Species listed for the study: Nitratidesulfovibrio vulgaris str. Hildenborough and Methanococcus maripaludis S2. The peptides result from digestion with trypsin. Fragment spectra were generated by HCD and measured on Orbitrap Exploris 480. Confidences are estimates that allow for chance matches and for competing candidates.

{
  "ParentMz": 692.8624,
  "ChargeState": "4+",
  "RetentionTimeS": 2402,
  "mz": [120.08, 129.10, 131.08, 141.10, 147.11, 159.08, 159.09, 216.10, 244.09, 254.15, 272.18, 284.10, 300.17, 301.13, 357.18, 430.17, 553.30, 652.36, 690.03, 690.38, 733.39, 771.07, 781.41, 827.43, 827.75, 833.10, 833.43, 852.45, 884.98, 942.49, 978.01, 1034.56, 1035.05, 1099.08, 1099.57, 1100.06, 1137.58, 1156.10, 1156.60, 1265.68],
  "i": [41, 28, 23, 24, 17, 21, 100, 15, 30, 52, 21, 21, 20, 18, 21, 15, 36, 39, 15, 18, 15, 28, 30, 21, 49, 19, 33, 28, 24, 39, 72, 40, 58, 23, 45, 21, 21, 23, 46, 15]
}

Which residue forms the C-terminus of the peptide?
K, lysine.

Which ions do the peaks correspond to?
imm F at 120.08, y1-H2O at 129.10, a2 at 131.08, y1 at 147.11, b2 at 159.08, imm W at 159.09, internal NE-CO at 216.10, internal NE at 244.09, b3-H2O at 254.15, internal LW-CO at 272.18, internal LW at 300.17, internal WN at 301.13, internal NEL at 357.18, internal WNE at 430.17, y5 at 553.30, y6 at 652.36, y19 3+ at 690.03, y21 3+ at 771.07, y7 at 781.41, y22 3+ at 833.10, y22 3+ isotope at 833.43, y8 at 852.45, y16 2+ at 884.98, y17 2+ at 942.49, y18 2+ at 978.01, y19 2+ at 1034.56, y19 2+ isotope at 1035.05, y20 2+ at 1099.08, b20-H2O 2+ at 1099.57, b20-NH3 2+ at 1100.06, y11 at 1137.58, y21 2+ at 1156.10, y21 2+ isotope at 1156.60, y12 at 1265.68

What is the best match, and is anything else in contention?
GTLWNELADFEVKKGDIAEVSGYVK
Chance of being right: 99%

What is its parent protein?
Replication protein A (rpa, Q6LYF9, Methanococcus maripaludis), residues 224 to 248.

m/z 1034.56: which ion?
m/z 1034.56 is y19 2+: the last 19 residues (LADFEVKKGDIAEVSGYVK), charge 2+.

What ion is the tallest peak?
Peak at m/z 159.09, assigned imm W: the immonium ion of tryptophan.

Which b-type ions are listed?
b2.